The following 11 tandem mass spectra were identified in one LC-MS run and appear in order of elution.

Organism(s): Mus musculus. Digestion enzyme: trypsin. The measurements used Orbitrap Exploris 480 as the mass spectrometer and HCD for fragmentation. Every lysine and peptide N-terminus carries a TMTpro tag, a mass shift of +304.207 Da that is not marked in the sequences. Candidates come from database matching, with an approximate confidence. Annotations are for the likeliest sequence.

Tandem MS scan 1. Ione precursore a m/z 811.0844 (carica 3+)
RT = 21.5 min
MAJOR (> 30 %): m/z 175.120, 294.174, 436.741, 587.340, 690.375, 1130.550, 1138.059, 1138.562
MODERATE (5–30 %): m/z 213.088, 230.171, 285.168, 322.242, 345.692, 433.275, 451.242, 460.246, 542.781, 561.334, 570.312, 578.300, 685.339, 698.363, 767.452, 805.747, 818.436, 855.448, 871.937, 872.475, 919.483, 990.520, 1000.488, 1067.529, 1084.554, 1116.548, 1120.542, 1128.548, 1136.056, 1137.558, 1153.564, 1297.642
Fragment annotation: 175.12 -> y1 | 587.34 -> y4 | 294.17 -> y4^2+ | 872.48 -> y7 | 436.74 -> y7^2+ | 1084.55 -> y9 | 542.78 -> y9^2+ | 578.30 -> y10^2+ | 433.28 -> b1 | 561.33 -> b2 | 690.38 -> b3 | 818.44 -> b4 | 919.48 -> b5 | 990.52 -> b6 | 570.31 -> y4-NH3 | 685.34 -> y5-NH3 | 855.45 -> y7-NH3 | 1067.53 -> y9-NH3 | 1138.56 -> y10-NH3 | 1120.54 -> b18-NH3^2+ | 213.09 -> int(PD) | 285.17 -> int(QR)
Proposed sequence: QQEQTAQGTAPDAVDQQRR, 99%
Intensity explained: 66%

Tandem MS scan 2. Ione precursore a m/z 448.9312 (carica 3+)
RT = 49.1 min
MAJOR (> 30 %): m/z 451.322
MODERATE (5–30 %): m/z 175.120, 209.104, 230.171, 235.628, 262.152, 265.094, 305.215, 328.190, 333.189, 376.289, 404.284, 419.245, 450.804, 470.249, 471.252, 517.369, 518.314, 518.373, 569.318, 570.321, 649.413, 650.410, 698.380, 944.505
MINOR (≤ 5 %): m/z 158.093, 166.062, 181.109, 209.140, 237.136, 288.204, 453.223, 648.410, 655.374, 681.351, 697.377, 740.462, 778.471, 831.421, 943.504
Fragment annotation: 175.12 -> y1 | 262.15 -> y2 | 333.19 -> y3 | 470.25 -> y4 | 235.63 -> y4^2+ | 569.32 -> y5 | 697.38 -> y6 | 471.25 -> y8^2+ | 404.28 -> b1 | 517.37 -> b2 | 648.41 -> b3 | 158.09 -> y1-NH3 | 453.22 -> y4-NH3 | 376.29 -> a1 | 305.22 -> tag ion
Proposed sequence: VLMQVHASR, 99%
Intensity explained: 38%

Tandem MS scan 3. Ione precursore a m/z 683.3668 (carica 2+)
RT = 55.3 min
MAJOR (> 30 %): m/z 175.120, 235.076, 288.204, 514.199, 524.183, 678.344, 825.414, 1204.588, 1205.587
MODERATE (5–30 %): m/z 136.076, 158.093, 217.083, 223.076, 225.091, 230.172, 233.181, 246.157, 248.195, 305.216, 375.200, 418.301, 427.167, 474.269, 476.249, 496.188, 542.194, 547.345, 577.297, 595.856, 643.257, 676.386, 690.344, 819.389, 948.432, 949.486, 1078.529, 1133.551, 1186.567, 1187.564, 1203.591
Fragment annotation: 175.12 -> y1 | 288.20 -> y2 | 474.27 -> y4 | 690.34 -> y6 | 819.39 -> y7 | 948.43 -> y8 | 418.30 -> b1 | 547.35 -> b2 | 676.39 -> b3 | 949.49 -> b6 | 1078.53 -> b7 | 158.09 -> y1-NH3 | 305.22 -> tag ion
Proposed sequence: LEESEGELR, 99%
Intensity explained: 27%

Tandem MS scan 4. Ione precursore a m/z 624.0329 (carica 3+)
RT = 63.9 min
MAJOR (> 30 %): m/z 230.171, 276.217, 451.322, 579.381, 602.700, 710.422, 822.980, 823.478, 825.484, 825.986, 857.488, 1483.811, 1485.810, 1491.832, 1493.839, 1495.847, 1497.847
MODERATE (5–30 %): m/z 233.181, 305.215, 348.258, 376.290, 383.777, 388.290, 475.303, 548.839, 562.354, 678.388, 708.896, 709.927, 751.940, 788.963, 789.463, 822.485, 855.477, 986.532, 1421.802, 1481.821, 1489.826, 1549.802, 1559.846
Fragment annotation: 451.32 -> y1 | 579.38 -> y2 | 710.42 -> y3 | 857.49 -> y4 | 986.53 -> y5 | 709.93 -> y6^2+ | 562.35 -> y2-NH3 | 602.70 -> precursor-CH4SO^3+ | 305.22 -> tag ion
Proposed sequence: M(+15.99)KEFMQK, 90%
Intensity explained: 23%

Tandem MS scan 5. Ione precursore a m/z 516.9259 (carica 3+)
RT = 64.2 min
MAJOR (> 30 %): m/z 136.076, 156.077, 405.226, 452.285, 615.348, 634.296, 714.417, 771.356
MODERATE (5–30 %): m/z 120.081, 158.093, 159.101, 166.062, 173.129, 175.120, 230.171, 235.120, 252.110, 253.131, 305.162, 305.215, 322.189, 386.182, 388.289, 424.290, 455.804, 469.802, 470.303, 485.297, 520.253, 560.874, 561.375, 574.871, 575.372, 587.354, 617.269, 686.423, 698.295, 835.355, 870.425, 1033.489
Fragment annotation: 175.12 -> y1 | 322.19 -> y2 | 698.30 -> y5 | 835.36 -> y6 | 452.29 -> b1 | 615.35 -> b2 | 714.42 -> b3 | 158.09 -> y1-NH3 | 305.16 -> y2-NH3 | 405.23 -> y3-CH4SO | 520.25 -> y4-CH4SO | 634.30 -> y5-CH4SO | 771.36 -> y6-CH4SO | 870.43 -> y7-CH4SO | 1033.49 -> y8-CH4SO | 424.29 -> a1 | 587.35 -> a2 | 686.42 -> a3 | 252.11 -> int(HN) | 120.08 -> immonium F | 136.08 -> immonium Y | 305.22 -> tag ion
Proposed sequence: FYVHNDM(+15.99)FR, 99%
Intensity explained: 72%

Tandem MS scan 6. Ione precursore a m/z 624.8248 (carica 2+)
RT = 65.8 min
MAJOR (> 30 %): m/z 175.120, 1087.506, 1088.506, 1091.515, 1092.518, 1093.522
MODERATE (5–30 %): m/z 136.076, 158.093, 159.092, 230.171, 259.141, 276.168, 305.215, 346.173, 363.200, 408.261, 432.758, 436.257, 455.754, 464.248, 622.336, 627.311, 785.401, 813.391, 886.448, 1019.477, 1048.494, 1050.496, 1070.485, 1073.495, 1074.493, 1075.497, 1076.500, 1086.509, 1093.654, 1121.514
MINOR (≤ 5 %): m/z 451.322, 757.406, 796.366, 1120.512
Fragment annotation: 175.12 -> y1 | 276.17 -> y2 | 363.20 -> y3 | 464.25 -> y4 | 627.31 -> y5 | 813.39 -> y6 | 436.26 -> b1 | 622.34 -> b2 | 785.40 -> b3 | 886.45 -> b4 | 158.09 -> y1-NH3 | 259.14 -> y2-NH3 | 346.17 -> y3-NH3 | 796.37 -> y6-NH3 | 408.26 -> a1 | 757.41 -> a3 | 136.08 -> immonium Y | 159.09 -> immonium W | 305.22 -> tag ion
Proposed sequence: MWYTSTR, 99%
Intensity explained: 34%

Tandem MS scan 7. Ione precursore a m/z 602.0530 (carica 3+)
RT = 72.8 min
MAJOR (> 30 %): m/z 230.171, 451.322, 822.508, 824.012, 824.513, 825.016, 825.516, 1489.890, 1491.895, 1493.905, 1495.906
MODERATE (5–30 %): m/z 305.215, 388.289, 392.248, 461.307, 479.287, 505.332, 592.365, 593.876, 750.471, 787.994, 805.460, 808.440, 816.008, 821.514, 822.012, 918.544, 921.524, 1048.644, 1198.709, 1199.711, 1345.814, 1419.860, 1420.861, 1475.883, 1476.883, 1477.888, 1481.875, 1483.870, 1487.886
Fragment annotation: 451.32 -> y1 | 392.25 -> b1 | 505.33 -> b2 | 592.37 -> b3 | 808.44 -> b5 | 921.52 -> b6 | 305.22 -> tag ion
Proposed sequence: SLSSELKK, 90%
Intensity explained: 13%

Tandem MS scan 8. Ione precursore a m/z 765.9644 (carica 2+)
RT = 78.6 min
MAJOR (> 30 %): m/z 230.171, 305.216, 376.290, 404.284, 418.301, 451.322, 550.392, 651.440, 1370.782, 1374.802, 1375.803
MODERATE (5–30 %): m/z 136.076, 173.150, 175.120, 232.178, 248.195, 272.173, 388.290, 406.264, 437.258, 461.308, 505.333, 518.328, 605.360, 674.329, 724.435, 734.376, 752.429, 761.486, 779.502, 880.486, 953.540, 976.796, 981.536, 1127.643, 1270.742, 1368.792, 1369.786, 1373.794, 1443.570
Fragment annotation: 451.32 -> y1 | 550.39 -> y2 | 651.44 -> y3 | 779.50 -> y4 | 1127.64 -> y7 | 404.28 -> b1 | 518.33 -> b2 | 605.36 -> b3 | 752.43 -> b4 | 880.49 -> b5 | 981.54 -> b6 | 761.49 -> y4-H2O | 376.29 -> a1 | 724.44 -> a4 | 953.54 -> a6 | 305.22 -> tag ion
Proposed sequence: VNSFQTVK, 99%
Intensity explained: 47%

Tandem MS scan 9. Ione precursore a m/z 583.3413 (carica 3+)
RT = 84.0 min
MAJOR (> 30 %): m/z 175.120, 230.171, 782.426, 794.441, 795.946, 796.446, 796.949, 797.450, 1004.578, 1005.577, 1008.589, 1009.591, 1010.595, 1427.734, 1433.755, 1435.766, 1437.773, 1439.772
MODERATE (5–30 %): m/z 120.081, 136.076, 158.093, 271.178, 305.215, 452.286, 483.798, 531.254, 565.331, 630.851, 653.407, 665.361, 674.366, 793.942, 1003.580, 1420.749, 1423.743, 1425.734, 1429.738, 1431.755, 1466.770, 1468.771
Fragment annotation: 175.12 -> y1 | 782.43 -> y6 | 483.80 -> b3^2+ | 565.33 -> b4^2+ | 630.85 -> b5^2+ | 674.37 -> b6^2+ | 158.09 -> y1-NH3 | 271.18 -> y2-NH3 | 665.36 -> b6-H2O^2+ | 136.08 -> immonium Y | 305.22 -> tag ion
Proposed sequence: NKDYMSIIR, 99%
Intensity explained: 24%

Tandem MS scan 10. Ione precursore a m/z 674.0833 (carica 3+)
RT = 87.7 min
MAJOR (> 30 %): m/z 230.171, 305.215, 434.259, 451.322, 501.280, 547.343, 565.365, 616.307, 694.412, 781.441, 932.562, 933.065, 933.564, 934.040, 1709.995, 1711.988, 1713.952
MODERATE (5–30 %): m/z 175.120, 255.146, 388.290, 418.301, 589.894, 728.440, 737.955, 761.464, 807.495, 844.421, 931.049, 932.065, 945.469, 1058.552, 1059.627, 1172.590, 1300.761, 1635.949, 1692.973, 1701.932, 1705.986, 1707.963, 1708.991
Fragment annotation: 451.32 -> y1 | 565.37 -> y2 | 781.44 -> y4 | 434.26 -> b1 | 547.34 -> b2 | 694.41 -> b3 | 807.50 -> b4 | 728.44 -> b7^2+ | 305.22 -> tag ion
Proposed sequence: EIFIKTDNK, 99%
Intensity explained: 26%

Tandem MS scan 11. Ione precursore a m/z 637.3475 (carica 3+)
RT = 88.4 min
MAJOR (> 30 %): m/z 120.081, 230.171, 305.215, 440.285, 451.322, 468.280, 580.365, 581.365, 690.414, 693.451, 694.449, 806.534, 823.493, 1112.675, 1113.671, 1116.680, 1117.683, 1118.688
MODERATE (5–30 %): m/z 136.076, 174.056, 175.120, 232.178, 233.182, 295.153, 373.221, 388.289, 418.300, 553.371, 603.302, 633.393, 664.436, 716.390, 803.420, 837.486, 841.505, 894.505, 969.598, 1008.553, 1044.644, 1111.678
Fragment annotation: 175.12 -> y1 | 603.30 -> y4 | 716.39 -> y5 | 803.42 -> y6 | 418.30 -> b1 | 633.39 -> b4 | 690.41 -> b5 | 837.49 -> b6 | 894.51 -> b7 | 1008.55 -> b8 | 295.15 -> y2-NH3 | 120.08 -> immonium F | 136.08 -> immonium Y | 305.22 -> tag ion
Proposed sequence: LGTGGFGNVSLYQHR, 99%
Intensity explained: 24%